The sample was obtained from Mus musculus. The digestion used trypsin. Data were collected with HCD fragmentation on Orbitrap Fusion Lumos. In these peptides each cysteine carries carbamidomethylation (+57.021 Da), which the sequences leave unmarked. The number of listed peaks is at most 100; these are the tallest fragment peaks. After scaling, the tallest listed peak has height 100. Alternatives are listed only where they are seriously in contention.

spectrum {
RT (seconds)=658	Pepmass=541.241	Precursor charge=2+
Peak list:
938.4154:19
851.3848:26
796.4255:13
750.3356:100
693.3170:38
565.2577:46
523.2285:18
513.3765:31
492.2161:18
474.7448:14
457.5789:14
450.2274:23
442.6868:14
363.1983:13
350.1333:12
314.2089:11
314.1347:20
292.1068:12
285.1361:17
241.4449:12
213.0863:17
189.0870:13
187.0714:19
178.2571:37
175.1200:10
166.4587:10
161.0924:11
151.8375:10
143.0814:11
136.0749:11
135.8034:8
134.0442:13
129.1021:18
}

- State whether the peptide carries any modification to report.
  Yes (acetylation on the N-terminus).

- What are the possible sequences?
  (+42.01)-TSTGQDSSTR (99%)

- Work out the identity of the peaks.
    175.1200 y1
  363.1983 y3
  450.2274 y4
  565.2577 y5
  693.3170 y6
  750.3356 y7
  851.3848 y8
  938.4154 y9
  213.0863 b2-18
  314.1347 b3-18
  161.0924 internal ST-28
  189.0870 internal ST

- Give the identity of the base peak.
  m/z: 750.3356 | Ion: y7 | Description: the last 7 residues (GQDSSTR), charge 1+

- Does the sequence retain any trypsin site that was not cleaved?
  None were missed.

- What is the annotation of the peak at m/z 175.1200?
  That peak, m/z 175.1200, is y1: the last residue (R), charge 1+.